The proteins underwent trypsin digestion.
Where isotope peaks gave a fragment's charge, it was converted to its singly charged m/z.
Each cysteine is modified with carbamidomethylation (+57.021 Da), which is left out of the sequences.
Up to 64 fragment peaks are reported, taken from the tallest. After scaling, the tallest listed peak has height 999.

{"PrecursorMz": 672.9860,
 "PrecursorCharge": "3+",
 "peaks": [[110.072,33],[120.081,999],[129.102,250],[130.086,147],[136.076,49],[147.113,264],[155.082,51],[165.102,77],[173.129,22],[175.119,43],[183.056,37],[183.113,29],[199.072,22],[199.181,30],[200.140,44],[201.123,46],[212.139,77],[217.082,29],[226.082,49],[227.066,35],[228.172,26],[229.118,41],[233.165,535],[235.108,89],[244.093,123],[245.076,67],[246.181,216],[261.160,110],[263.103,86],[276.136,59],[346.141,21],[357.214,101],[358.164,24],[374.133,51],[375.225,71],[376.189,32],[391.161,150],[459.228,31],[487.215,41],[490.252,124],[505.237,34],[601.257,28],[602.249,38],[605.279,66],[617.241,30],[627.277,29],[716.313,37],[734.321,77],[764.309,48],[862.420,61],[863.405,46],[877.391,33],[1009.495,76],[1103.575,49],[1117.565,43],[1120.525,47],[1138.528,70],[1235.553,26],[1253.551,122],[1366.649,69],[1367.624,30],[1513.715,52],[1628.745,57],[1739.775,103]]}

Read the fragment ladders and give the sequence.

Precursor m/z 672.9860, charge 3+, neutral mass 2015.936 Da.

y series (read from the C-terminus; start 19.018, water plus a proton):
y1 147.113: +128.095 = K
y2 246.181: +99.068 = V
y3 375.225: +129.044 = E
y4 490.252: +115.027 = a mass that would fit D
y5 605.279: +115.027 = D
y6 734.321: +129.042 = E
y7 862.420: +128.099 = K
y8 1009.495: +147.075 = F
y9 1138.528: +129.033 = E
y10 1253.551: +115.023 = D
y11 1366.649: +113.098 = L/I
y12 1513.715: +147.066 = F
y13 1628.745: +115.030 = D
From the last y ion to the intact peptide (MH+): 388.20 = an unresolved gap

The steps fix {388.20}DFLDEFKED{115.027}EVK, where a mass stands for residues that they leave open. Read L as L or I.

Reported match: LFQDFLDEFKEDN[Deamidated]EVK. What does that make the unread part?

LFQ accounts for the 388.20 gap (calc. 388.211).
N[Deamidated] accounts for the 115.027 gap (calc. 115.027).
Total: 2015.936 Da calculated, 2015.936 Da from the precursor.

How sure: confident, 99%
Ion assignments: 120.08 -> F immonium; 233.17 -> a2; 147.11 -> y1; 129.10 -> y1-H2O; 246.18 -> y2; 391.16 -> internal FQD; 130.09 -> y1-NH3; 490.25 -> y4; 244.09 -> internal QD; 1253.55 -> y10; 261.16 -> b2; 1739.78 -> y14-NH3; 357.21 -> y3-H2O; 235.11 -> internal DF-CO; 263.10 -> internal DF; 734.32 -> y6; 1009.50 -> y8; 375.23 -> y3; 1138.53 -> y9; 1366.65 -> y11; 245.08 -> internal DE; 605.28 -> y5; 862.42 -> y7; 276.14 -> internal FQ; 1628.75 -> y13; 1513.72 -> y12; 1120.53 -> y9-H2O; 201.12 -> internal LD-CO; 229.12 -> internal LD; 487.22 -> b4-NH3; 716.31 -> y6-H2O; 227.07 -> internal DE-H2O; 505.24 -> y8++; 877.39 -> b14-H2O++; 376.19 -> internal DFL; 627.28 -> y10++; 217.08 -> internal DE-CO; 1235.55 -> y10-H2O; 228.17 -> y2-H2O; 358.16 -> internal LDE